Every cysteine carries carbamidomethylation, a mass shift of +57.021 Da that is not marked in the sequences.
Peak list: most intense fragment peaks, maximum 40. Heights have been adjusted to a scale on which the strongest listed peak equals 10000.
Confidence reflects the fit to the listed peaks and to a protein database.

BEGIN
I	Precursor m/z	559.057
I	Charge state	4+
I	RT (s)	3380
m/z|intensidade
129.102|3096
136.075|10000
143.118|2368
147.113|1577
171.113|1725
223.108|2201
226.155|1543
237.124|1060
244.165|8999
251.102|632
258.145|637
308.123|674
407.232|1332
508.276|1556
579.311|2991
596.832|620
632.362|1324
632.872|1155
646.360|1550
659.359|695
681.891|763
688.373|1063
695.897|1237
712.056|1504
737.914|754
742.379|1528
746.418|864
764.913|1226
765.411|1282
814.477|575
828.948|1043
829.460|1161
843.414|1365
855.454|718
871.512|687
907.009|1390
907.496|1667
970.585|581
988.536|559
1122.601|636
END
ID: VASYGVKPRYGLVTYATYPK
Match confidence: secure, 99%
Lower-ranked matches: none found
Matched intensity: 83%; From protein: Complement factor B (CFB, P00751); Location: 300-319; Taxon: Homo sapiens
Labelled peaks: y1 147.113; y2 244.165; y3 407.232; y4 508.276; y5 579.311; y6 742.379; y7 843.414; y13++ 764.913; y14++ 828.948; y16++ 907.009; y17++ 988.536; y17+++ 659.359; y18+++ 688.373; y19+++ 712.056; b2 171.113; b3 258.145; b12++ 646.360; b13++ 695.897; b14++ 746.418; y1-H2O 129.102; y2-H2O 226.155; b14-NH3++ 737.914; a2 143.118; internal-SY-CO 223.108; internal-SY 251.102; internal-SYG 308.123; immonium Y 136.075; y13++ 13C 765.411

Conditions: The sample under study is from Homo sapiens. Peptides were generated by digestion with trypsin. Instrument: LTQ Orbitrap Elite; fragmentation: HCD.